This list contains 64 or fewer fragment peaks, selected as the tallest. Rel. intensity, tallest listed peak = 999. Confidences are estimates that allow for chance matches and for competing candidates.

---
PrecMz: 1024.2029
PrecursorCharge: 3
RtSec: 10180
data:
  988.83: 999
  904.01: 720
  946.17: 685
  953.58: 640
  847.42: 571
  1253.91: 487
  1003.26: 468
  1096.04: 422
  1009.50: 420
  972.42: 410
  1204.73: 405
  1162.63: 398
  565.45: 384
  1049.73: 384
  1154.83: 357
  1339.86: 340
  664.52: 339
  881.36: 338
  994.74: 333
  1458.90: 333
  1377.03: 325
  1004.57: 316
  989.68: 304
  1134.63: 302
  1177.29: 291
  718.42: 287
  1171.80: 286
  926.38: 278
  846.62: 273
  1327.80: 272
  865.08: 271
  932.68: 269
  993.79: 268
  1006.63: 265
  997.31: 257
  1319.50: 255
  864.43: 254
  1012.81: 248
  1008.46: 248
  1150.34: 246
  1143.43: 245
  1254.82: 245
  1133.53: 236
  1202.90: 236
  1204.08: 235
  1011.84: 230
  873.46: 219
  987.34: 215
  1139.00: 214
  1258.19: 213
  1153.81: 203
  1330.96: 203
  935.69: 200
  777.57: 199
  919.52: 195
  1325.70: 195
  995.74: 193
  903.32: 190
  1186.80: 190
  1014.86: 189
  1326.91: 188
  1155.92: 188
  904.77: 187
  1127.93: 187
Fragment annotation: 565.45 y(5), 664.52 y(6), 1049.73 y(10), 1162.63 y(11), 1325.70 y(12), 1171.80 b(9), 873.46 b(14)++, 1011.84 b(16)++, 1154.83 b(19)++, 1253.91 b(21)++, 1377.03 b(23)++, 1153.81 b(9)-H2O, 946.17 b(15)-H2O++
Possible peptides:
  (tmt)-VELLGETSIAEC(cam)LTYLDNGVVFVGSR - 90%
Modifications: a TMT 6/10/11-plex tag on the N-terminus and carbamidomethylation on C12; Error: -0.9 ppm; Bond coverage: 8 of 25; Protein match: DNA damage-binding protein 1 (DDB1, Q16531); Organism: Homo sapiens; Measured neutral mass: 3069.587 Da; Order not shown by the fragments: V1-I9, A10-T14, D17-G19, F22-V23, G24-R26

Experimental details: The sample originates from Homo sapiens. Enzyme: trypsin. Measured on Orbitrap Fusion Lumos (CID). Expect fragment mass errors of up to 0.5 m/z.